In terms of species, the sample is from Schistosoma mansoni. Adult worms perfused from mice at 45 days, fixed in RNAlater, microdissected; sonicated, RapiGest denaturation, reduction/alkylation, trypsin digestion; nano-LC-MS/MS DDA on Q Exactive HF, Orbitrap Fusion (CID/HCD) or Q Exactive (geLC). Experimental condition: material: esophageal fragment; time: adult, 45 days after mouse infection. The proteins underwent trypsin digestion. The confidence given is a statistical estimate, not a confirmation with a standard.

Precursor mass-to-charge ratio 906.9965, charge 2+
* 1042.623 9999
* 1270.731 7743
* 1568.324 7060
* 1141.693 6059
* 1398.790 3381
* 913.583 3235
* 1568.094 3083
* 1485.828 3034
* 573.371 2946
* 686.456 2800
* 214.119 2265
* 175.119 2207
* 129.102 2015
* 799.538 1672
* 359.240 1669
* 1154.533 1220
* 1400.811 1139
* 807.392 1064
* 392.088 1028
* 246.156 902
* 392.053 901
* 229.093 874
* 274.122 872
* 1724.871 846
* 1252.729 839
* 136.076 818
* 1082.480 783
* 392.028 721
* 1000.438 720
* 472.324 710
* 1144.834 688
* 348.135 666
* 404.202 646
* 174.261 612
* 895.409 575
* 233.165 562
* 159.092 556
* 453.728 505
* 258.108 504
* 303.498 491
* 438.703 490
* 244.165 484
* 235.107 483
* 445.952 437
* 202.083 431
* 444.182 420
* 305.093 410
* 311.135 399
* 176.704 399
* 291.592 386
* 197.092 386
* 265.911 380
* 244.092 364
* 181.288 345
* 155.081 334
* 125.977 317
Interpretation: VNNSQEVENLITLLAR
Conf.: 99%
PTMs: none | Chemical formula: C77H133N23O27 | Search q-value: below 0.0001 | Species: Schistosoma mansoni | Precursor neutral mass: 1811.978 Da | Order taken from the database: V1-N2
Fragment annotation:
* 1042.623 9999 (y9)
* 1270.731 7743 (y11)
* 1568.324 7060 (?)
* 1141.693 6059 (y10)
* 1398.790 3381 (y12)
* 913.583 3235 (y8)
* 1568.094 3083 (?)
* 1485.828 3034 (y13)
* 573.371 2946 (y5)
* 686.456 2800 (y6)
* 214.119 2265 (b2)
* 175.119 2207 (y1)
* 129.102 2015 (?)
* 799.538 1672 (y7)
* 359.240 1669 (y3)
* 1154.533 1220 (?)
* 1400.811 1139 (?)
* 807.392 1064 (?)
* 392.088 1028 (?)
* 246.156 902 (y2)
* 392.053 901 (?)
* 229.093 874 (int(NN))
* 274.122 872 (?)
* 1724.871 846 (?)
* 1252.729 839 (y11-H2O)
* 136.076 818 (?)
* 1082.480 783 (?)
* 392.028 721 (?)
* 1000.438 720 (?)
* 472.324 710 (y4)
* 1144.834 688 (?)
* 348.135 666 (?)
* 404.202 646 (?)
* 174.261 612 (?)
* 895.409 575 (?)
* 233.165 562 (?)
* 159.092 556 (?)
* 453.728 505 (?)
* 258.108 504 (int(QE))
* 303.498 491 (?)
* 438.703 490 (?)
* 244.165 484 (?)
* 235.107 483 (?)
* 445.952 437 (?)
* 202.083 431 (int(NS))
* 444.182 420 (int(NNSQ))
* 305.093 410 (?)
* 311.135 399 (b3-NH3)
* 176.704 399 (?)
* 291.592 386 (?)
* 197.092 386 (b2-NH3)
* 265.911 380 (?)
* 244.092 364 (int(EN))
* 181.288 345 (?)
* 155.081 334 (?)
* 125.977 317 (?)